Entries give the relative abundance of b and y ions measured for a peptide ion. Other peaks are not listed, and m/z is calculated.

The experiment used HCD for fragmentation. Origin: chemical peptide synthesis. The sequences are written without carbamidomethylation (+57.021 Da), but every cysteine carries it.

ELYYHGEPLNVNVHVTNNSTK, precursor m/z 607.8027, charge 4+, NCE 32
#1 147.113 21 "y1"
#2 225.121 12 "y4++"
#3 243.134 6 "b2"
#4 248.160 7 "y2"
#5 335.193 6 "y3"
#6 382.174 3 "b6++"
#7 449.235 3 "y4"
#8 450.730 28 "y8++"
#9 500.265 8 "y9++"
#10 512.943 21 "y14+++"
#11 557.286 23 "y10++"
#12 563.278 9 "y5"
#13 606.820 31 "y11++"
#14 620.650 29 "y17+++"
#15 663.842 91 "y12++"
#16 664.326 100 "y6"
#17 675.005 11 "y18+++"
#18 720.384 24 "y13++"
#19 729.359 23 "y19+++"
#20 763.394 35 "y7"
#21 767.054 3 "y20+++"
#22 768.910 37 "y14++"
#23 861.942 14 "y16++"
#24 892.384 3 "b7"
#25 900.453 47 "y8"
#26 930.472 6 "y17++"
#27 999.522 10 "y9"
#28 1113.565 16 "y10"
#29 1212.633 3 "y11"

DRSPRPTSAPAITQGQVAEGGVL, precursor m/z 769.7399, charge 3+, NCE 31
#1 132.102 12 "y1"
#2 231.170 9 "y2"
#3 484.749 11 "b9++"
#4 545.293 7 "y6"
#5 568.794 24 "b11++"
#6 612.321 10 "b5"
#7 625.336 54 "b12++"
#8 675.860 26 "b13++"
#9 739.889 38 "b14++"
#10 768.400 14 "b15++"
#11 832.429 83 "b16++"
#12 881.963 46 "b17++"
#13 917.482 33 "b18++"
#14 982.003 43 "b19++"
#15 1010.514 16 "b20++"
#16 1039.025 100 "b21++"
#17 1088.559 16 "b22++"

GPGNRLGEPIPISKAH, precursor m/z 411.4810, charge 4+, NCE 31
#1 155.081 15 "b2"
#2 156.077 36 "y1"
#3 212.103 3 "b3"
#4 221.624 2 "y4++"
#5 227.114 25 "y2"
#6 241.627 1 "b5++"
#7 288.176 3 "y8+++"
#8 298.169 9 "b6++"
#9 326.146 1 "b4"
#10 326.692 88 "y6++"
#11 355.209 10 "y3"
#12 383.235 1 "y7++"
#13 391.201 42 "b8++"
#14 439.728 82 "b9++"
#15 442.241 82 "y4"
#16 496.270 20 "b10++"
#17 544.796 1 "b11++"
#18 555.325 28 "y5"
#19 595.331 7 "b6"
#20 652.378 100 "y6"
#21 781.395 30 "b8"
#22 878.448 2 "b9"
#23 991.532 2 "b10"

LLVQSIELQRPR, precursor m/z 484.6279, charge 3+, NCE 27
#1 175.119 2 "y1"
#2 227.175 17 "b2"
#3 272.172 1 "y2"
#4 278.669 1 "y4++"
#5 326.244 1 "b3"
#6 335.211 1 "y5++"
#7 399.733 1 "y6++"
#8 499.791 21 "y8++"
#9 563.820 39 "y9++"
#10 613.354 100 "y10++"
#11 669.415 1 "y5"
#12 669.896 19 "y11++"
#13 798.458 1 "y6"
#14 998.574 1 "y8"

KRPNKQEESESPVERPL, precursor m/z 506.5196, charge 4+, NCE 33
#1 132.102 8 "y1"
#2 229.155 6 "y2"
#3 248.653 1 "b4++"
#4 285.203 7 "b2"
#5 355.713 78 "y6++"
#6 366.528 1 "b9+++"
#7 376.730 2 "b6++"
#8 385.256 10 "y3"
#9 399.229 6 "y7++"
#10 409.542 4 "b10+++"
#11 438.553 8 "b11+++"
#12 470.904 4 "b12+++"
#13 496.299 8 "b4"
#14 505.773 10 "b8++"
#15 514.298 100 "y4"
#16 549.289 15 "b9++"
#17 613.367 50 "y5"
#18 613.810 33 "b10++"
#19 624.394 2 "b5"
#20 657.326 95 "b11++"
#21 710.420 41 "y6"
#22 752.453 1 "b6"
#23 1097.570 1 "b9"

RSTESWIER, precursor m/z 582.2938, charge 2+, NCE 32
#1 175.119 100 "y1"
#2 244.140 3 "b2"
#3 304.162 5 "y2"
#4 345.188 2 "b3"
#5 374.175 4 "b6++"
#6 417.246 4 "y3"
#7 430.717 1 "b7++"
#8 474.231 17 "b4"
#9 561.263 18 "b5"
#10 603.325 4 "y4"
#11 690.357 22 "y5"
#12 747.342 33 "b6"
#13 819.400 5 "y6"
#14 860.426 20 "b7"
#15 920.447 12 "y7"
#16 989.469 40 "b8"
#17 1007.479 30 "y8"

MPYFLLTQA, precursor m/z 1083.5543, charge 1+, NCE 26
#1 392.164 32 "b3"
#2 539.232 46 "b4"
#3 652.316 100 "b5"
#4 765.400 68 "b6"
#5 866.448 26 "b7"
#6 994.507 30 "b8"

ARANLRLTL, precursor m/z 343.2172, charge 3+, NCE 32
#1 132.102 30 "y1"
#2 228.146 11 "b2"
#3 233.150 4 "y2"
#4 299.183 5 "b3"
#5 341.709 100 "b6++"
#6 398.251 8 "b7++"
#7 413.226 22 "b4"
#8 448.775 6 "b8++"
#9 502.335 9 "y4"
#10 526.310 17 "b5"
#11 615.419 2 "y5"